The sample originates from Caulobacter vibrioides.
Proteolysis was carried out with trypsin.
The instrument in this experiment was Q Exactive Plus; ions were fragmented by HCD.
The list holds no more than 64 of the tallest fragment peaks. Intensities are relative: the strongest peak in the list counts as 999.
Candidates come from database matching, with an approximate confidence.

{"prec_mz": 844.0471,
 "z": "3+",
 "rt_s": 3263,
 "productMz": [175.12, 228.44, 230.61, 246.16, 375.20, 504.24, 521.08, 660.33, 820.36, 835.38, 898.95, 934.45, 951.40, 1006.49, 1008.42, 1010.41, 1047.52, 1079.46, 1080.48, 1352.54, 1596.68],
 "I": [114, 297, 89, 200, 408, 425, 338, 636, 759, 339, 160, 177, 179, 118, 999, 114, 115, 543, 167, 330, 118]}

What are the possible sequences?
VAYTDDGLVIMGSEAGMC(+57.02)GVEEAR
Confidence in the match: near certain, 99%

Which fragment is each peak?
175.12 -> y1 +R; 246.16 -> y2 +A; 375.20 -> y3 +E; 504.24 -> y4 +E; 660.33 -> y6 +GV; 820.36 -> y7 +C(+57.02); 951.40 -> y8 +M; 1008.42 -> y9 +G; 1079.46 -> y10 +A; 1352.54 -> y13 +GSE; 1596.68 -> y15 +IM; 835.38 -> b8; 934.45 -> b9 +V; 1047.52 -> b10 +I

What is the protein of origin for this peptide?
Glutamate synthase [NADPH] large chain (gltB, A0A0H3CDU5), residues 382 to 405.

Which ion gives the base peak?
It is y9 at m/z 1008.42: the last 9 residues (GMCGVEEAR), charge 1+.